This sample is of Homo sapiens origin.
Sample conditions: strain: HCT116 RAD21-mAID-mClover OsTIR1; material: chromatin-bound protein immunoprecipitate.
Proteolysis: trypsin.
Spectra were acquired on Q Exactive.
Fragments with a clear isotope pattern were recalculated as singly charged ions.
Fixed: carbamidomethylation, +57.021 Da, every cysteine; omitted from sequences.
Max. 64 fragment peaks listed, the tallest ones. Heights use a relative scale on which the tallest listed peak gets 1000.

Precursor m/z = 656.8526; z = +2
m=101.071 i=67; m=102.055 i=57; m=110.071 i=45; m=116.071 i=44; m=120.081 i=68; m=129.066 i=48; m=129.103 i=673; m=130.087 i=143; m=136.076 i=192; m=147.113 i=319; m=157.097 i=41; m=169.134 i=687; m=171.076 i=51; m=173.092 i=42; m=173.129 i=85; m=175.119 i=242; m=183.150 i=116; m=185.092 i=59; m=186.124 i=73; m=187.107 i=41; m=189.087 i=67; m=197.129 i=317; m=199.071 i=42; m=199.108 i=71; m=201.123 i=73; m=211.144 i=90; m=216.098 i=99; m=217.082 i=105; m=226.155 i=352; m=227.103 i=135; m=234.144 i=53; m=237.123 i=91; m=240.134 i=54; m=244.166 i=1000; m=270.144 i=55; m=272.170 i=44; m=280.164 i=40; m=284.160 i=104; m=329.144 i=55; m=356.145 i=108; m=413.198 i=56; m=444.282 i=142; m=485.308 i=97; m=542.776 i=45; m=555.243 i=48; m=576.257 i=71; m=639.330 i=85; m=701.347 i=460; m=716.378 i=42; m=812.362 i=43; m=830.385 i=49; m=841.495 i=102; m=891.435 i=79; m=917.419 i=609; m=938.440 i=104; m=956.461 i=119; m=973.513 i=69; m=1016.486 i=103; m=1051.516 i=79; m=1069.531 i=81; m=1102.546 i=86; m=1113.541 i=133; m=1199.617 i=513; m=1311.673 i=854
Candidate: LPEEKEETIPK (prob. 0.99)
Modified residues: none | Molecular formula: C58H97N13O21 | Mass error: -1.2 ppm | Explained intensity: 39% | Cleavages seen: 7 of 10 | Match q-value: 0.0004 | From protein: HEAT repeat-containing protein 1 (HEATR1, Q9H583) | Observed mass: 1311.691 Da | Stretches of unproven order: E4-K5, E6-T8
Assigned peaks:
147.113	y_1
244.166	y_2
716.378	y_6
973.513	y_8
1102.546	y_9
1199.617	y_10
211.144	b_2
956.461	b_8
1069.531	b_9
129.103	y_1-H2O
130.087	y_1-NH3
226.155	y_2-H2O
542.776	y_9-H2O++
938.440	b_8-H2O
1051.516	b_9-H2O
183.150	a_2
356.145	int PEE
102.055	imm. E